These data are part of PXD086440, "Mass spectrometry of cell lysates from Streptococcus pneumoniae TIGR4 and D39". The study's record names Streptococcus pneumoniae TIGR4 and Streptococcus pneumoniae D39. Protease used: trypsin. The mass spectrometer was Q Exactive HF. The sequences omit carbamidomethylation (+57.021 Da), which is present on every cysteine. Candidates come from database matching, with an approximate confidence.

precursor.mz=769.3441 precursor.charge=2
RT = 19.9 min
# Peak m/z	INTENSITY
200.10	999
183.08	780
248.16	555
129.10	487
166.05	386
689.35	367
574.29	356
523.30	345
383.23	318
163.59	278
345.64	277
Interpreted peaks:
- y_1-H2O, 129.10
- b_2-NH3, 183.08
- b_2, 200.10
- y_2, 248.16
- y_6-CH4SO, 689.35
Shortlist:
1) AQEDNNLDDM[+15.9949]KTK (tentative, 60%)